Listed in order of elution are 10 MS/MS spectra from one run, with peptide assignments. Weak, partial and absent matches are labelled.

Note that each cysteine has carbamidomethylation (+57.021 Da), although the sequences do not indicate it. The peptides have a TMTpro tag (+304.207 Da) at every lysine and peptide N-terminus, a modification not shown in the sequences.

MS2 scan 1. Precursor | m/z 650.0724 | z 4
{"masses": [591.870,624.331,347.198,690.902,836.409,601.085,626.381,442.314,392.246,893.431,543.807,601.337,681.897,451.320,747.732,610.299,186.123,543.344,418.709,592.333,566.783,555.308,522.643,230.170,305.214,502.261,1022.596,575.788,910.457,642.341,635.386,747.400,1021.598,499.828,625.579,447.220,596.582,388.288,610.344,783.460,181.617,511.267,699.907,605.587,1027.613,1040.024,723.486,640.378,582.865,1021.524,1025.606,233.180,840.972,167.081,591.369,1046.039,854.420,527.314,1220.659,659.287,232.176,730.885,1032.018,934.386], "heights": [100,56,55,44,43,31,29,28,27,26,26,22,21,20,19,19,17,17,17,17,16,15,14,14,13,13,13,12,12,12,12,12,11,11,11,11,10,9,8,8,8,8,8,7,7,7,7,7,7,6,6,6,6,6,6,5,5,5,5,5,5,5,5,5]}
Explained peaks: none made
Ranked matches: not identified

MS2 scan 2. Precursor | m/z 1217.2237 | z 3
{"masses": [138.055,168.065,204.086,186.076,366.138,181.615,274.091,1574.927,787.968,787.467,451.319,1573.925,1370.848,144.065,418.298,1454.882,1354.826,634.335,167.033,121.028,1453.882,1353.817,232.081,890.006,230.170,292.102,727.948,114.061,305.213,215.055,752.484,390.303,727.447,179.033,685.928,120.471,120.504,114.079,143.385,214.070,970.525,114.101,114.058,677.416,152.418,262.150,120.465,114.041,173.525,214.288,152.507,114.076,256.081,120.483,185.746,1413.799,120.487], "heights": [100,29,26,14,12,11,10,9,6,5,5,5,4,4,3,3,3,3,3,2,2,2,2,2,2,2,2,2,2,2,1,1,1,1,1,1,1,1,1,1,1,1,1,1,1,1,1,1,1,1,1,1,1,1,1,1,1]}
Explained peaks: none made
Ranked matches: no peptide assigned

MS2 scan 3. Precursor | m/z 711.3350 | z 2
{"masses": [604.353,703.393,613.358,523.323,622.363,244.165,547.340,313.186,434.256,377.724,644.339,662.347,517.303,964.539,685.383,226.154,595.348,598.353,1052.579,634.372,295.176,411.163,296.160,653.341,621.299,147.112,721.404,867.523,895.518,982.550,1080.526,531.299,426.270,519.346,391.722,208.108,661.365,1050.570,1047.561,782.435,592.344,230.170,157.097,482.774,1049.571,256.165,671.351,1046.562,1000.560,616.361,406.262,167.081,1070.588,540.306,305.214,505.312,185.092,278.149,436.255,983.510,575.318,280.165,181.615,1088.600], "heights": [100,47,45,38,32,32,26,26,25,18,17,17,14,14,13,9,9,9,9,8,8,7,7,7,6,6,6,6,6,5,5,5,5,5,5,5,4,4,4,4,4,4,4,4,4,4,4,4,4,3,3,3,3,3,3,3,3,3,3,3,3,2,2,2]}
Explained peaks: none made
Ranked matches: no peptide assigned

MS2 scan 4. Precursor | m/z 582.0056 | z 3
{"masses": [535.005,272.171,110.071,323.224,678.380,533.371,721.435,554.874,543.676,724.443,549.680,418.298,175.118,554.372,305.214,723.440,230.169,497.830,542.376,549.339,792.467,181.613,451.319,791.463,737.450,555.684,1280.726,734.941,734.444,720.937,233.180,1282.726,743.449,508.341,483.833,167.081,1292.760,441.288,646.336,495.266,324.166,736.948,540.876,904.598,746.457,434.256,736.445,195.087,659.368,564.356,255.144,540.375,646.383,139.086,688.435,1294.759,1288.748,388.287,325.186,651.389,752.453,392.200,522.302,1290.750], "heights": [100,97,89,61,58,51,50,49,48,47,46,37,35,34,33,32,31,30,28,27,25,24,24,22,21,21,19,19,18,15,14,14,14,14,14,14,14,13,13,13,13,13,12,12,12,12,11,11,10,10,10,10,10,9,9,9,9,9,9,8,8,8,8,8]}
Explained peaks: y1 = 175.12; y2-NH3 = 255.14; y2 = 272.17; whole tag = 305.21; b3++ = 441.29; b4++ = 497.83; b5++ = 554.37
Ranked matches:
1) KGSLLPTS[+79.9663]PR | 45%
2) KGSLLPT[+79.9663]SPR | 5%
3) anything else | 50%
Positional isomers that this scan does not fully resolve.

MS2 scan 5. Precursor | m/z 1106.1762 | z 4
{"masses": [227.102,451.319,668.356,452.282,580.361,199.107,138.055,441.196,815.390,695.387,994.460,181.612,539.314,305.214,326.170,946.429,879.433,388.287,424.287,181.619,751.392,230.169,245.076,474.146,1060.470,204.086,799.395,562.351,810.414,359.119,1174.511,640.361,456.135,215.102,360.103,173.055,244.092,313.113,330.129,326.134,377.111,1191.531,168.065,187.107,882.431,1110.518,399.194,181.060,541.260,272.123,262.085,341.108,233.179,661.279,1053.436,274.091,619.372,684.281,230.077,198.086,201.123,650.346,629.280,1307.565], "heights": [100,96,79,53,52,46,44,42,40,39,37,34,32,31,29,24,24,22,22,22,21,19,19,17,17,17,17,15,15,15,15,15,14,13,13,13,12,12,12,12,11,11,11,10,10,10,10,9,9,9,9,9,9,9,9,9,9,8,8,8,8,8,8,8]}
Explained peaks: none made
Ranked matches: no confident match

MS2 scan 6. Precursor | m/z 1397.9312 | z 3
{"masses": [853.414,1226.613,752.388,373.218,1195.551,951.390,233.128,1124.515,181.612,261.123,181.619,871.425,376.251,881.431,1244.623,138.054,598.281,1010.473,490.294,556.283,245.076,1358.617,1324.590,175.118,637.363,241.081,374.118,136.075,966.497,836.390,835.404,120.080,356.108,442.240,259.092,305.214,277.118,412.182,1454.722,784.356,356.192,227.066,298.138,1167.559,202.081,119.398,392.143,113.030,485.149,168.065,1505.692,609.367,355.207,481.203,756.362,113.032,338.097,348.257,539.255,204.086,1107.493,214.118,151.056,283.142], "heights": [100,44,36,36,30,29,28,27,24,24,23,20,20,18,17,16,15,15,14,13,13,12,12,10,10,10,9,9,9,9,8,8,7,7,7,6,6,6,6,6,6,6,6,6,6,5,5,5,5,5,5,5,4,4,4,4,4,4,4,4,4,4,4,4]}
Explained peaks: none made
Ranked matches: unassigned

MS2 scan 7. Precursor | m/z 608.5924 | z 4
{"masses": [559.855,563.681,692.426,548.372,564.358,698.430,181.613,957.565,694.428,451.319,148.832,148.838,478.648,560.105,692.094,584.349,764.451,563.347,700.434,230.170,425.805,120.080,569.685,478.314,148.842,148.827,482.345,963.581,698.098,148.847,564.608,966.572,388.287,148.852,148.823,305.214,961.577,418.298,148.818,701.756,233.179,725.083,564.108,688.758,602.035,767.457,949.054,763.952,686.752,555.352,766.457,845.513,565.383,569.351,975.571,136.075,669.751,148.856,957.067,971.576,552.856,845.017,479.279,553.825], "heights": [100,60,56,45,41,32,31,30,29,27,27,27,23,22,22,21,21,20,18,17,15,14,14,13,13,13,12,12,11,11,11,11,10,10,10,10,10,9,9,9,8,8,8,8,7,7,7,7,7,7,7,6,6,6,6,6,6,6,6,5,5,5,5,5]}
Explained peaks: immonium F = 120.08; whole tag = 305.21; b1 = 418.30; b2++ = 425.81; y1 = 451.32; b3++ = 482.35; y2 = 548.37; y6-H3PO4++ = 553.83; b5-H3PO4++ = 565.38
Ranked matches:
1) IKLPS[+79.9663]FRWS[+79.9663]PK | 75%
2) anything else | 25%

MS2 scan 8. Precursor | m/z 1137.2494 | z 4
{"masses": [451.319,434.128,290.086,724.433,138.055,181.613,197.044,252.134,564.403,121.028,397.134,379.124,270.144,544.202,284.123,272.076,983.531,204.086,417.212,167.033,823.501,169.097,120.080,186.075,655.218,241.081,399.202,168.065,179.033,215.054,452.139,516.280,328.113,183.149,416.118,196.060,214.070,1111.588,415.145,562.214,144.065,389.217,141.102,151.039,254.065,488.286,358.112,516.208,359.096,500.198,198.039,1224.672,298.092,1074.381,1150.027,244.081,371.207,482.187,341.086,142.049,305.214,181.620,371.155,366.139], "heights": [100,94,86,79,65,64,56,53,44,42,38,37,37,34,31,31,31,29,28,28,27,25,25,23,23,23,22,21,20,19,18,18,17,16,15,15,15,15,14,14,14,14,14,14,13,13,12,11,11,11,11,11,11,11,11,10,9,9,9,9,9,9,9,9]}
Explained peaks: none made
Ranked matches: no reliable match

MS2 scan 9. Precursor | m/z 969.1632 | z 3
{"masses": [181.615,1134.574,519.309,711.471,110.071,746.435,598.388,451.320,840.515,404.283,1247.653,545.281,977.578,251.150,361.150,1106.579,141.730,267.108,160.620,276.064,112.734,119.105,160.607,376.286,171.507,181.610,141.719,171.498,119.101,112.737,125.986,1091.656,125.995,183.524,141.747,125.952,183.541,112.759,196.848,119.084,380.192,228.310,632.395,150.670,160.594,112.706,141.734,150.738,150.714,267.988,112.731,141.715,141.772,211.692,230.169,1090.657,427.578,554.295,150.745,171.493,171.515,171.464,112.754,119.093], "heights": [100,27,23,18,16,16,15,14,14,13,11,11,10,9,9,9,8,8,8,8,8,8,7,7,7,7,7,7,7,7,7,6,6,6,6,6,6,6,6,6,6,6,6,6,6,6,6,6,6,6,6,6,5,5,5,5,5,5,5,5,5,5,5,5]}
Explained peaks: none made
Ranked matches: unknown

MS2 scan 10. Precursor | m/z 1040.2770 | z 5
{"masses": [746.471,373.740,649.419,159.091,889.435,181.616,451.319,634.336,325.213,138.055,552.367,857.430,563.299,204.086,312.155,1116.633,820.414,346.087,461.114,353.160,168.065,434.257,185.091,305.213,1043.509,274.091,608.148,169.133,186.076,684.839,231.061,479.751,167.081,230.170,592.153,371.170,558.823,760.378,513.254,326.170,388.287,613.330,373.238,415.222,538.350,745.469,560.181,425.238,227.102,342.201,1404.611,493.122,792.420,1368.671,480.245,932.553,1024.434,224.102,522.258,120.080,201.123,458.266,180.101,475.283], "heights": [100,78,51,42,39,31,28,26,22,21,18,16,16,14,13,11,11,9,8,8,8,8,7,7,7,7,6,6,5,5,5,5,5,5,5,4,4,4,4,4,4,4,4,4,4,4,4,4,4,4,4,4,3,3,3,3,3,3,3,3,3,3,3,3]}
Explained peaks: none made
Ranked matches: not identified

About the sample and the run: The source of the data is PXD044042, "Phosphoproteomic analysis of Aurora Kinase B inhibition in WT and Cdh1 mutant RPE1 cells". The analysed material came from Homo sapiens. Recorded for this sample: strain: RPE1; material: cells; tmt mix: wild type and Cdh1 mutant, barasertib and untreated. Proteolysis was carried out with trypsin. Which instrument and fragmentation? Orbitrap Eclipse and HCD.